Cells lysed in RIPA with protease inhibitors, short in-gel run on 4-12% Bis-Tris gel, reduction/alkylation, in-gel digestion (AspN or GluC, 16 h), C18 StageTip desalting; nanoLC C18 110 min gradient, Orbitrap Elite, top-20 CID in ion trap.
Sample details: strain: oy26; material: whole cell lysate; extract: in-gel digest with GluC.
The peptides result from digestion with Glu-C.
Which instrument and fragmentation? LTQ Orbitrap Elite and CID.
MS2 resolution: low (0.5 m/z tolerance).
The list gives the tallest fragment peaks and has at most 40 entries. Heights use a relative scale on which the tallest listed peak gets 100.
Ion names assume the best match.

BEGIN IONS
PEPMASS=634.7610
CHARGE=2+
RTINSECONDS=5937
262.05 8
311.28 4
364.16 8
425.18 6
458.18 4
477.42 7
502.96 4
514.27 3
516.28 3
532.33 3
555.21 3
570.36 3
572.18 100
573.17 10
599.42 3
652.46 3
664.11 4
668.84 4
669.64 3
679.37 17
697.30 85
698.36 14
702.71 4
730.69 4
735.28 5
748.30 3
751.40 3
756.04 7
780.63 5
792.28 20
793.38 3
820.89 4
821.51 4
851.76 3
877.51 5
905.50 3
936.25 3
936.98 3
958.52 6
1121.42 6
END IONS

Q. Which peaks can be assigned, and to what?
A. 311.28 y2; 458.18 y3; 572.18 y4; 735.28 y5; 792.28 y6; 905.50 y7; 364.16 b3; 697.30 b6; 958.52 b8; 1121.42 b9; 555.21 y4-NH3; 516.28 b5-H2O; 679.37 b6-H2O; 573.17 y4 13C; 698.36 b6 13C

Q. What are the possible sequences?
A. TDFLGYNM[Oxidation]YE (confidence 99%)

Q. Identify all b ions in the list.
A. b3, b6, b8 and b9.